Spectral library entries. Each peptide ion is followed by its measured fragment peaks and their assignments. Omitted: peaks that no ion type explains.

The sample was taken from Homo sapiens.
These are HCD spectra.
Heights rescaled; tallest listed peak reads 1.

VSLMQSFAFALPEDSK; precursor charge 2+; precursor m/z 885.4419
120.081 0.01 [imm F] | 129.102 0.02 [y1-H2O] | 147.113 0.01 [y1] | 187.108 0.01 [b2] | 217.137 0.01 [internal LM-CO] | 227.103 0.01 [internal PE] | 234.145 0.07 [y2] | 245.132 0.02 [internal LM] | 260.107 0.05 [internal MQ] | 282.181 0.16 [b3-H2O] |
300.193 0.08 [b3] | 314.154 0.02 [internal SLM-H2O] | 332.164 0.02 [internal SLM] | 342.131 0.04 [internal PED] | 349.171 0.06 [y3] | 403.239 0.02 [a4] | 411.223 0.01 [internal ALPE] | 429.162 0.02 [internal PEDS] | 431.230 0.03 [b4] | 478.215 0.02 [y4] |
557.258 0.06 [y5-H2O] | 559.291 0.03 [b5] | 575.268 1.00 [y5] | 628.312 0.02 [b6-H2O] | 646.323 0.01 [b6] | 688.353 0.21 [y6] | 759.389 0.18 [y7] | 793.399 0.02 [b7] | 864.432 0.02 [b8] | 906.458 0.20 [y8] |
977.495 0.20 [y9] | 1011.506 0.02 [b9] | 1082.532 0.03 [b10] | 1124.564 0.12 [y10] | 1177.606 0.02 [b11-H2O] | 1195.609 0.04 [b11] | 1211.596 0.18 [y11] | 1322.628 0.04 [y12-NH3] | 1339.658 0.07 [y12] | 1470.706 0.03 [y13]
Probability: 0.99

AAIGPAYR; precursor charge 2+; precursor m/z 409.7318
115.087 0.12 [a2] | 143.082 0.11 [b2] | 157.135 0.02 [internal AI-CO] | 171.114 0.05 [internal IG] | 175.120 0.07 [y1] | 185.130 0.02 [internal AI] | 226.121 0.01 [internal GPA] | 242.151 0.02 [internal AIG] | 253.641 0.30 [y4²⁺] | 256.167 0.01 [b3] |
285.193 0.02 [a4] | 313.191 0.01 [b4] | 321.157 0.01 [y2-NH3] | 338.183 0.02 [y2] | 338.697 0.01 [y6²⁺] | 506.275 0.37 [y4] | 546.268 0.07 [y5-NH3] | 563.297 1.00 [y5] | 676.380 0.30 [y6] | 747.420 0.02 [y7]
Probability: 0.99